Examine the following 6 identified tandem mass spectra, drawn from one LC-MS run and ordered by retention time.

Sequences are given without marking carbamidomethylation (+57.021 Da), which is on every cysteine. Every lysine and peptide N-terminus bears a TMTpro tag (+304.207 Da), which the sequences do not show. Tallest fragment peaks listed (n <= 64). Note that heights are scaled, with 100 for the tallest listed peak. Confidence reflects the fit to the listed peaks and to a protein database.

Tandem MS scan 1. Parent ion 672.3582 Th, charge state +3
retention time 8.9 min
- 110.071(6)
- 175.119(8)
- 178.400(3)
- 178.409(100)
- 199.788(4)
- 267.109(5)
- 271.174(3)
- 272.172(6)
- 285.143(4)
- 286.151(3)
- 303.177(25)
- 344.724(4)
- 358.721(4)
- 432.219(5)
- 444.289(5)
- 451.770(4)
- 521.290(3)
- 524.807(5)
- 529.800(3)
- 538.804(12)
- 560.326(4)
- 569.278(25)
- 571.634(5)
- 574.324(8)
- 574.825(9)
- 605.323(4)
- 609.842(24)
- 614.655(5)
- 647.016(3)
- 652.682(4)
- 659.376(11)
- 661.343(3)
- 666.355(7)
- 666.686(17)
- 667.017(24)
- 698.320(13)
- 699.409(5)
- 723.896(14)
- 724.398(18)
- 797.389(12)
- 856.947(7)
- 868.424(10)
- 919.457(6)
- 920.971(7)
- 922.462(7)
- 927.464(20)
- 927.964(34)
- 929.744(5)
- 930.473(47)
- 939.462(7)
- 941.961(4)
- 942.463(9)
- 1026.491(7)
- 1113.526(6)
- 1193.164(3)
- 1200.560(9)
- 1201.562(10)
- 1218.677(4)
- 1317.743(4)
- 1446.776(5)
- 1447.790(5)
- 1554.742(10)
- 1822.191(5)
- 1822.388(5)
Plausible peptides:
#1 RPASVSSSAAVEHEQR (99%)
Modifications: only the fixed ones | Share of listed intensity explained: 54% | Order taken from the database: P2-S4
Interpreted peaks:
- Imm-H, 110.071
- y1, 175.119
- int(EH), 267.109
- b2-NH3²⁺, 271.174
- y4²⁺, 285.143
- y2-NH3, 286.151
- y2, 303.177
- b4²⁺, 358.721
- y3, 432.219
- b6²⁺, 451.770
- b8-H2O²⁺, 529.800
- b8²⁺, 538.804
- y4, 569.278
- b9²⁺, 574.324
- b9²⁺ 13C, 574.825
- b10²⁺, 609.842
- b11²⁺, 659.376
- prec-H2O³⁺, 666.355
- prec-NH3³⁺, 666.686
- prec-NH3³⁺ 13C, 667.017
- y5, 698.320
- b4-NH3, 699.409
- b12²⁺, 723.896
- b12²⁺ 13C, 724.398
- y6, 797.389
- b14²⁺, 856.947
- y7, 868.424
- b15²⁺, 920.971
- y8, 939.462
- y9, 1026.491
- y10, 1113.526
- y11, 1200.560
- y11 13C, 1201.562
- b10, 1218.677
- b11, 1317.743
- b12, 1446.776
- b12 13C, 1447.790
- y15, 1554.742

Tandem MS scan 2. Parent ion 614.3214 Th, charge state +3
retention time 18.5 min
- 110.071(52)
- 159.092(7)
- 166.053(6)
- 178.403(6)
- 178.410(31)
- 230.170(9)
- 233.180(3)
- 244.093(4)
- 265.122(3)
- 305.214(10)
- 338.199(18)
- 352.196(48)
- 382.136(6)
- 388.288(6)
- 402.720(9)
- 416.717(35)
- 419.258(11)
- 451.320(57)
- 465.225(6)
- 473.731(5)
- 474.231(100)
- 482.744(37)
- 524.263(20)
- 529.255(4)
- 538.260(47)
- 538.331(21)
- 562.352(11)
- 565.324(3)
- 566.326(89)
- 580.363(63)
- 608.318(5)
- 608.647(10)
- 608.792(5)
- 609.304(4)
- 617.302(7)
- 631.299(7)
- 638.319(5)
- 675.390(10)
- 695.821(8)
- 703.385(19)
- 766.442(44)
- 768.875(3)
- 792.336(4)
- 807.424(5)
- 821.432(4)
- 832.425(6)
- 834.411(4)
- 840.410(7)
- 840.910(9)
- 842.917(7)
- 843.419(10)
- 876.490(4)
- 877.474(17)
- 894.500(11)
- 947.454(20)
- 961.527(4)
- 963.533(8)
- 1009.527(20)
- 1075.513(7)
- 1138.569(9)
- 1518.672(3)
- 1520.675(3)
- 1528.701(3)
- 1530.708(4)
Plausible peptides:
#1 GGFHEDQWEK (99%)
Modifications: only the fixed ones | Share of listed intensity explained: 75% | Order taken from the database: G1-G2
Interpreted peaks:
- Imm-H, 110.071
- Imm-W, 159.092
- int(DQ), 244.093
- tag ion, 305.214
- b4²⁺, 352.196
- int(HED), 382.136
- b5²⁺, 416.717
- b2, 419.258
- y1, 451.320
- b6-H2O²⁺, 465.225
- b6²⁺, 474.231
- b7-H2O²⁺, 529.255
- b7²⁺, 538.260
- a3, 538.331
- y2-H2O, 562.352
- b3, 566.326
- y2, 580.363
- prec-H2O³⁺, 608.318
- prec-NH3³⁺, 608.647
- b8²⁺, 631.299
- y7²⁺, 638.319
- a4, 675.390
- b9²⁺, 695.821
- b4, 703.385
- y3, 766.442
- b5, 832.425
- y4-H2O, 876.490
- y4-NH3, 877.474
- y4, 894.500
- b6, 947.454
- y5, 1009.527
- b7, 1075.513
- y6, 1138.569

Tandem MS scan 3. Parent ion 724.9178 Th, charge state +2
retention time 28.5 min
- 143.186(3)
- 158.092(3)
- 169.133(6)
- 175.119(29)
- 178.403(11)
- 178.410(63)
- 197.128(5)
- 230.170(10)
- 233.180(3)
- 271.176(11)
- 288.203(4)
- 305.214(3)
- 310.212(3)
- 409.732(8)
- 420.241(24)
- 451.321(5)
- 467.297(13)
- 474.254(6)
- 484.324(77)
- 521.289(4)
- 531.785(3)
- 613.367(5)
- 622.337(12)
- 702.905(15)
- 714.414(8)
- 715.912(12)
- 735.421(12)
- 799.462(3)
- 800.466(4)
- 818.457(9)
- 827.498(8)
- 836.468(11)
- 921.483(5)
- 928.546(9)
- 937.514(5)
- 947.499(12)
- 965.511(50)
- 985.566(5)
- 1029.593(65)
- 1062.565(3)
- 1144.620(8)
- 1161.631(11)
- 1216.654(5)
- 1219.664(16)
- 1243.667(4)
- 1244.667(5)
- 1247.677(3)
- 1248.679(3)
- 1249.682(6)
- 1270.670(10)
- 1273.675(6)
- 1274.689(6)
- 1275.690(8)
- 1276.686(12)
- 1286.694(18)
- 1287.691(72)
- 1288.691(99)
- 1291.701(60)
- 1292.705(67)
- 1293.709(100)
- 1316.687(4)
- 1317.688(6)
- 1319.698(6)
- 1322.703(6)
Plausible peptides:
#1 DTTLTEPVIR (99%)
Modifications: only the fixed ones | Share of listed intensity explained: 37% | Order taken from the database: none
Interpreted peaks:
- y1-NH3, 158.092
- y1, 175.119
- y2-NH3, 271.176
- y2, 288.203
- tag ion, 305.214
- int(PVI), 310.212
- b1, 420.241
- y4-NH3, 467.297
- y4, 484.324
- b2, 521.289
- y5, 613.367
- b3, 622.337
- y6, 714.414
- prec-H2O²⁺, 715.912
- b4, 735.421
- b5-H2O, 818.457
- y7, 827.498
- b5, 836.468
- y8, 928.546
- a6, 937.514
- b6-H2O, 947.499
- b6, 965.511
- y9, 1029.593
- b7, 1062.565
- b8, 1161.631

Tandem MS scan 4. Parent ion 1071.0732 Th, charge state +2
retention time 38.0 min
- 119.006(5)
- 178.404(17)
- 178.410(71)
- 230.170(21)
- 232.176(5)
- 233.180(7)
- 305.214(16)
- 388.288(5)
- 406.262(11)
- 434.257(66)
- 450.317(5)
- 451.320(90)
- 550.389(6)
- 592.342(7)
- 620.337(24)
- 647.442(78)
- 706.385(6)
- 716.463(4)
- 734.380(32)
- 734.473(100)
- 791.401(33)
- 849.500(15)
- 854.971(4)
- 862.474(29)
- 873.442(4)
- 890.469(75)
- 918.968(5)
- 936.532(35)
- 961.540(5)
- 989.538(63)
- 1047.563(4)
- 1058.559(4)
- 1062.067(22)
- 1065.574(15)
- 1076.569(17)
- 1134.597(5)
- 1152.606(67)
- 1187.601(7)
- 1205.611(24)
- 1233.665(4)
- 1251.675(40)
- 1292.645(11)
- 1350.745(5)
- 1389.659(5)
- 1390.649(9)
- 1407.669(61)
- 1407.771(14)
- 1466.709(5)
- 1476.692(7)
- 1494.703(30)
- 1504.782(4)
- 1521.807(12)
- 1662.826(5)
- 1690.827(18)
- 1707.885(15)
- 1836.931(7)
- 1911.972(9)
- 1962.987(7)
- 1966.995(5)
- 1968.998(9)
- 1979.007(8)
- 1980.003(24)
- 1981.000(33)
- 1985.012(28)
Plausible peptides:
#1 EWNGVVSESDSPVK (99%)
Modifications: only the fixed ones | Share of listed intensity explained: 80% | Order taken from the database: none
Interpreted peaks:
- tag ion, 305.214
- a1, 406.262
- b1, 434.257
- y1, 451.320
- y2, 550.389
- a2, 592.342
- b2, 620.337
- y3, 647.442
- a3, 706.385
- y4-H2O, 716.463
- b3, 734.380
- y4, 734.473
- b4, 791.401
- y5, 849.500
- a5, 862.474
- b5-NH3, 873.442
- b5, 890.469
- y6, 936.532
- a6, 961.540
- b6, 989.538
- y7-H2O, 1047.563
- b7-H2O, 1058.559
- prec-H2O²⁺, 1062.067
- y7, 1065.574
- b7, 1076.569
- y8-H2O, 1134.597
- y8, 1152.606
- b8-H2O, 1187.601
- b8, 1205.611
- y9-H2O, 1233.665
- y9, 1251.675
- b9, 1292.645
- y10, 1350.745
- b10-H2O, 1389.659
- b10-NH3, 1390.649
- b10, 1407.669
- y11, 1407.771
- a11, 1466.709
- b11-H2O, 1476.692
- b11, 1494.703
- y12-NH3, 1504.782
- y12, 1521.807
- a13, 1662.826
- b13, 1690.827
- y13, 1707.885

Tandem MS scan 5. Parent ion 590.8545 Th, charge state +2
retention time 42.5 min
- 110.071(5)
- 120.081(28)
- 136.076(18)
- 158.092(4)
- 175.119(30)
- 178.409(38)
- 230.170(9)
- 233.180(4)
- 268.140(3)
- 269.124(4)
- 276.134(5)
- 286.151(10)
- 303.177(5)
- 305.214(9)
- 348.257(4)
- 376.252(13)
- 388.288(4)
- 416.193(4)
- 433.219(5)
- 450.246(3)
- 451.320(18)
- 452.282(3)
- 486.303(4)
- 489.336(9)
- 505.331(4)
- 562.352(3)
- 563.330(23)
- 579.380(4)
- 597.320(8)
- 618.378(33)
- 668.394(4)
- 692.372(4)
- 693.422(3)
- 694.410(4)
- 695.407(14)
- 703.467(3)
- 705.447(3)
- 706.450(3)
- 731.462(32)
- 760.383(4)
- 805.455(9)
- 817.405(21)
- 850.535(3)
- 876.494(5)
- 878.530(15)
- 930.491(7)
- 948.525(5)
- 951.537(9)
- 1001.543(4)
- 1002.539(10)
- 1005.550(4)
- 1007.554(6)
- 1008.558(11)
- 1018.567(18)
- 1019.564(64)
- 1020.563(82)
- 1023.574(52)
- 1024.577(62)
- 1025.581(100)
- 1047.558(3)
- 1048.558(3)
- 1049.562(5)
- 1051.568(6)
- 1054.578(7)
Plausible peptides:
#1 AIELFQR (99%)
Modifications: only the fixed ones | Share of listed intensity explained: 27% | Order taken from the database: none
Interpreted peaks:
- Imm-F, 120.081
- y1-NH3, 158.092
- y1, 175.119
- y2-NH3, 286.151
- y2, 303.177
- tag ion, 305.214
- a1, 348.257
- b1, 376.252
- y3-NH3, 433.219
- y3, 450.246
- b2, 489.336
- y4, 563.330
- b3, 618.378
- y5, 692.372
- a4, 703.467
- b4, 731.462
- y6, 805.455
- a5, 850.535
- b5, 878.530

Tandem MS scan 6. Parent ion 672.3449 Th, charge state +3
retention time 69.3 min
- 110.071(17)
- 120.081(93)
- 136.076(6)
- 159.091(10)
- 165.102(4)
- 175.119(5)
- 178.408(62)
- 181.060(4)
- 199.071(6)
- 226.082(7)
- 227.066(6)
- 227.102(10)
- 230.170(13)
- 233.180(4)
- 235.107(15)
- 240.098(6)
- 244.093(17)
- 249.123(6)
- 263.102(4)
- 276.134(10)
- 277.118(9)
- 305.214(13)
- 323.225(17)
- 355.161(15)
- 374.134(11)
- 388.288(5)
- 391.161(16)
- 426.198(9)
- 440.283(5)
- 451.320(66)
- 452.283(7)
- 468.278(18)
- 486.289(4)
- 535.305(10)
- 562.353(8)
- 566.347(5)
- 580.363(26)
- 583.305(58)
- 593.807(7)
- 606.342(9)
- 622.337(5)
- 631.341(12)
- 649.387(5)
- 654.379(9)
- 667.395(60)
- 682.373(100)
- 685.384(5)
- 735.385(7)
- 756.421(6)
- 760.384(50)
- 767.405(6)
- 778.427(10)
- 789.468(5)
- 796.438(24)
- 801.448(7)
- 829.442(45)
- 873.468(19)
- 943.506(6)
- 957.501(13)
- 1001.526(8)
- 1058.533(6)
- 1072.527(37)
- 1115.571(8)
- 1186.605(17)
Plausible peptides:
#1 YDVFQDFESEK (99%)
Modifications: only the fixed ones | Share of listed intensity explained: 63% | Order taken from the database: none
Interpreted peaks:
- Imm-F, 120.081
- Imm-Y, 136.076
- int(DF-CO), 235.107
- int(QD), 244.093
- int(FE-CO), 249.123
- int(DF), 263.102
- int(FQ), 276.134
- int(FE), 277.118
- tag ion, 305.214
- int(FQD), 391.161
- a1, 440.283
- y1, 451.320
- b1, 468.278
- y2-H2O, 562.353
- y2, 580.363
- b2, 583.305
- y3-H2O, 649.387
- a3, 654.379
- y3, 667.395
- b3, 682.373
- y4-H2O, 778.427
- y4, 796.438
- a4, 801.448
- b4, 829.442
- y5, 943.506
- b5, 957.501
- y6, 1058.533
- b6, 1072.527

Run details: Derived from Homo sapiens. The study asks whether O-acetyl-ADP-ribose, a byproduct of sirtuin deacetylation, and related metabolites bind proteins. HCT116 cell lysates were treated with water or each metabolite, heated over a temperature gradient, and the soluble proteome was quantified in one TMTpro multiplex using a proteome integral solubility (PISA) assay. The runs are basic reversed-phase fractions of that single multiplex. Recorded for this sample: strain: HCT116; material: cell lysate; extract: soluble fraction after 48-58 °C heat gradient; multiplexed treatments: water control, O-acetyl-ADP-ribose, ADP-ribose, nicotinamide, NAD, AMP (1 mM each). Digestion was done with trypsin. The fragmentation method was HCD, and the measurements were made on Orbitrap Fusion Lumos.